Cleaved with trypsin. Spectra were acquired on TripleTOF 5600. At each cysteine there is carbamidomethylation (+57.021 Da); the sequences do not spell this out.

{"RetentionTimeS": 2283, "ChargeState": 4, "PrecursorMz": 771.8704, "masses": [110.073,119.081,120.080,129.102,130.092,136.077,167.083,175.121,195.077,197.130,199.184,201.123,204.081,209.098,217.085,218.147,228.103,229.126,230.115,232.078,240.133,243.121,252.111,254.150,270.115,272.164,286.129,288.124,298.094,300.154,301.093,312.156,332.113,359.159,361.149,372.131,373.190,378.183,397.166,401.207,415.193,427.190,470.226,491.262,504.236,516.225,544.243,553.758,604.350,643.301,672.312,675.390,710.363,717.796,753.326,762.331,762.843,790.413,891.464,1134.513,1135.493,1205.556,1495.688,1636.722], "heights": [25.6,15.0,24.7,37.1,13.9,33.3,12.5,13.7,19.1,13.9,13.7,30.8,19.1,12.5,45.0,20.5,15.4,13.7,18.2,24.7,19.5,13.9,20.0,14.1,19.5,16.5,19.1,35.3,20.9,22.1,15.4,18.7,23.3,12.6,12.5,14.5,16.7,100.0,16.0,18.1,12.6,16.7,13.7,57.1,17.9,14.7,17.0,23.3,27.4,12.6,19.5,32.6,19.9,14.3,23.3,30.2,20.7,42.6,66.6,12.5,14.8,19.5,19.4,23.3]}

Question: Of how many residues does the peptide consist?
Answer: 27 residues in total.

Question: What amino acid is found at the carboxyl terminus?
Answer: K = lysine.

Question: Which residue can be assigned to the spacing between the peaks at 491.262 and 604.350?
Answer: Observed difference: 113.088. Matching residue: leucine or isoleucine (L/I). Residue mass: 113.084.

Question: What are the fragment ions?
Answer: y2 +AK = 218.147; y3 +C = 378.183; y4 +I = 491.262; y5 +I = 604.350; y6 +A = 675.390; y7 +D = 790.413; y8 +T = 891.464; b2 +TQ = 230.115; b3 +E = 359.159; b9 = 1134.513; b10 +A = 1205.556; b13²⁺ +CSA = 762.331; b14 +L = 1636.722; y1-H2O = 129.102; y2-NH3 = 201.123; y3-NH3 = 361.149; b4-NH3 = 470.226; b12-H2O²⁺ = 717.796; b13-H2O²⁺ = 753.326; int AC-CO = 204.081; int TD = 217.085; int AC = 232.078; int NH = 252.111; int DAI = 300.154; int TDD = 332.113; int CHV = 397.166; int LTDA = 401.207; immonium H = 110.073

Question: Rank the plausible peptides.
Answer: TQEKNHCHVACSALLTDDLTDAIICAK (prob. 0.99)

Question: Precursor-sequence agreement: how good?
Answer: The calculated m/z equals 771.8691; accordingly, the error equals +1.6 ppm.

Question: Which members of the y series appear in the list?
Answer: y2, y3, y4, y5, y6, y7 and y8.

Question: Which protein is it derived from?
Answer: Lysozyme D1 (LYZD1, G1TEB7), residues 92 to 118.

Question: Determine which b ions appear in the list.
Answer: b2, b3, b9, b10, b13 and b14.